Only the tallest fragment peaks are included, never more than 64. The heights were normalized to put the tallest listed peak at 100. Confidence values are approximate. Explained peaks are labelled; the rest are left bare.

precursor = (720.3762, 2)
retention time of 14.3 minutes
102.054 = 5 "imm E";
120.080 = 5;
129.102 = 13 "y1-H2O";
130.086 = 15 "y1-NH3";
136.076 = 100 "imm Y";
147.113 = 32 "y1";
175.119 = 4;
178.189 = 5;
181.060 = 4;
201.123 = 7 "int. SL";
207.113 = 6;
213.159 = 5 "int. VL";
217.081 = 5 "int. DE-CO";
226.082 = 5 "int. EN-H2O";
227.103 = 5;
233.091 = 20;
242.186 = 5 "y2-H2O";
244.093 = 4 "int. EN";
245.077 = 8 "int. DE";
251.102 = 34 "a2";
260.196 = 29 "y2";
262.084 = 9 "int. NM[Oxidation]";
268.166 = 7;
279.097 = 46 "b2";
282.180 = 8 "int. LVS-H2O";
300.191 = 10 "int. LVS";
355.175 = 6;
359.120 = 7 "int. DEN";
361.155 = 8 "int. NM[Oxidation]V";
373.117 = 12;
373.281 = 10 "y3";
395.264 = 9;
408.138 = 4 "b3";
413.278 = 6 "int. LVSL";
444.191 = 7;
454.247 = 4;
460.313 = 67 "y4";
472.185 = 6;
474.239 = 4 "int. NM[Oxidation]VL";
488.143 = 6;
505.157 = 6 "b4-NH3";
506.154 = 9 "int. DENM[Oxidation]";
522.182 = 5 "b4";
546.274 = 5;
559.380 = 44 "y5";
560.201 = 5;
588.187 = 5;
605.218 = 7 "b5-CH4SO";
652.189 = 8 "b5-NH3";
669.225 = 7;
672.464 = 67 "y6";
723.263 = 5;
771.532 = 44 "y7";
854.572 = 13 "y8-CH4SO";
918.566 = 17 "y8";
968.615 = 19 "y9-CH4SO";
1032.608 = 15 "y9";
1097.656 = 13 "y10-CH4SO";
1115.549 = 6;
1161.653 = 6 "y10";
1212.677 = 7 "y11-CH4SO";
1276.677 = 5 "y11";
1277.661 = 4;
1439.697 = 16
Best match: YDENM[Oxidation]VLVSLLK - very high, 99%
Calculated mass: 1438.7378 Da; Precursor error: +0.1 ppm; Bonds covered: 11 of 11; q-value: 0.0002; Observed mass: 1438.738 Da

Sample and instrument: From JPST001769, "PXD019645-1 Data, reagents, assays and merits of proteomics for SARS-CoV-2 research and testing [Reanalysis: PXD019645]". Proteins were proteolysed with trypsin. Instrument used: Orbitrap Fusion Lumos.